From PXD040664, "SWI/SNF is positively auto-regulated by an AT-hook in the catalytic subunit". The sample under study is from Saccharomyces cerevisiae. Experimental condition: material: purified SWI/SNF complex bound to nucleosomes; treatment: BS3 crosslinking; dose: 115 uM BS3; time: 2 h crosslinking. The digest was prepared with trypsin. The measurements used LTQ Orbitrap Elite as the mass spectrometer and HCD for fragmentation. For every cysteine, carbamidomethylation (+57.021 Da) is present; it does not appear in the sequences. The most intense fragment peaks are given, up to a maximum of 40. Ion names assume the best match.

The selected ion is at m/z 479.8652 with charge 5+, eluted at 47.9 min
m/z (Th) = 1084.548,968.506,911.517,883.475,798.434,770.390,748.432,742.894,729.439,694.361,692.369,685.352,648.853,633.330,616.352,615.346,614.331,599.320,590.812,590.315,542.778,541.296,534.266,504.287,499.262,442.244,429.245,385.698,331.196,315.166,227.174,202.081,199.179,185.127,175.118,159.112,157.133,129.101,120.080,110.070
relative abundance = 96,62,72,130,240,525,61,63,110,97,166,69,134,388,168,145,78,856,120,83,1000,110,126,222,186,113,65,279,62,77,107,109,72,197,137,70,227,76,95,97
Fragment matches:
  175.118 y1 +R
  504.287 y4 +SNK
  633.330 y5 +E
  770.390 y6 +H
  385.698 y6^2
  883.475 y7 +L
  442.244 y7^2
  499.262 y8^2 +N
  1084.548 y9 +S
  542.778 y9^2
  599.320 y10^2 +L
  648.853 y11^2 +V
  692.369 y12^2 +S
  742.894 y13^2 +T
  185.127 b2 +IA
  541.296 b5 +LQD
  798.434 b7 +KE
  911.517 b8 +I
  534.266 y9-17^2
  590.315 y10-18^2
  590.812 y10-17^2
  157.133 a2
  202.081 internal SN
  315.166 internal LSN
  110.070 H immonium
Peptide candidates:
  IALQDKEITSVLSNLHESNKR: 99%
Mods: none
Mass error: +1.2 ppm
Bonds covered: 14 of 20
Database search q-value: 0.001
From protein: Transcription regulatory protein SNF12 (SNF12, P53628)
Order taken from the database: I1-A2, L3-D5, K6-E7, S18-K20